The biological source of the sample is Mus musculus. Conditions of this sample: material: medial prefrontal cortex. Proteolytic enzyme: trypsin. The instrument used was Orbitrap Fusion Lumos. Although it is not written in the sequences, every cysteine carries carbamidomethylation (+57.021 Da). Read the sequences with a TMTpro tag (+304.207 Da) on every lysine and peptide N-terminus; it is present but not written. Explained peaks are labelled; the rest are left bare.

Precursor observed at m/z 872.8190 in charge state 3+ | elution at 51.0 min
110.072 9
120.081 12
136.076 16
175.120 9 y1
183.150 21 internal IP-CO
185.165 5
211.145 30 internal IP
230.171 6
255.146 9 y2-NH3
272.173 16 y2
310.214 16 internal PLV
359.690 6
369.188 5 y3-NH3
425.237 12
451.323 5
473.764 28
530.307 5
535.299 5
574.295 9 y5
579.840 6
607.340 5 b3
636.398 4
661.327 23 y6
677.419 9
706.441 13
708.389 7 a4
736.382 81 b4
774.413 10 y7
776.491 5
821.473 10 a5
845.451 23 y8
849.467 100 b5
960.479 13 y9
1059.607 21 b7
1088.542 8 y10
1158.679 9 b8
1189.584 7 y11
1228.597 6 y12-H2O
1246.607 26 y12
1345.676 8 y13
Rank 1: NTSEIPLVLVGTQDAISSTNPR
Estimated confidence: 90%
Modifications: only the fixed ones | Formula: C106[13C]7H191N29[15N]2O39 | Theoretical neutral mass: 2615.4091 Da | Error: +10.0 ppm | Matched intensity: 76% | Protein's organism: Mus musculus